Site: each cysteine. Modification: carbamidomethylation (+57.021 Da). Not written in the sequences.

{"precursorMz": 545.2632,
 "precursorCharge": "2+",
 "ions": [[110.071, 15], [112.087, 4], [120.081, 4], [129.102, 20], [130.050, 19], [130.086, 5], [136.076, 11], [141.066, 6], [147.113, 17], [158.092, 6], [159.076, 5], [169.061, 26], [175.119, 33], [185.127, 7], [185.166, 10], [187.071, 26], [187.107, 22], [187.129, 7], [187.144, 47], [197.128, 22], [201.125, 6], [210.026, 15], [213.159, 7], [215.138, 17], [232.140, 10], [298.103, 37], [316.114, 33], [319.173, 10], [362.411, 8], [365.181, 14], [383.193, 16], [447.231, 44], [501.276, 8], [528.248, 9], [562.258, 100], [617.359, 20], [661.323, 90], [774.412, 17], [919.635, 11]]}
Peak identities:
- 175.119: y1
- 232.140: y2
- 319.173: y3
- 447.231: y4
- 562.258: y5
- 661.323: y6
- 774.412: y7
- 187.071: b2
- 316.114: b3
- 158.092: y1-NH3
- 169.061: b2-H2O
- 298.103: b3-H2O
- 159.076: a2
- 185.166: internal IV-CO
- 213.159: internal IV
- 112.087: immonium R-NH3
First choice: EGEIVDQSGR (99%)
Molecular formula: C43H72N14O19
Calculated mass: 1088.5098 Da
Precursor mass error: +1.9 ppm
Explained intensity: 58%
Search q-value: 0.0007
Neutral mass: 1088.512 Da

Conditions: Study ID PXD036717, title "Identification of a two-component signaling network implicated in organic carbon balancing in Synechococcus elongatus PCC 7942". Derived from Synechococcus elongatus PCC 7942 = FACHB-805. Sample conditions: strain: PCC 7942; material: cells; genotype: sucrose export strain (CscB-SPS); extract: streptavidin-enriched biotinylated proteins; comparison: ManS-APEX2 bait versus parent strain without fusion. Proteins were proteolysed with trypsin. The data come from Q Exactive. Note that fragments of known charge are reported as if singly charged.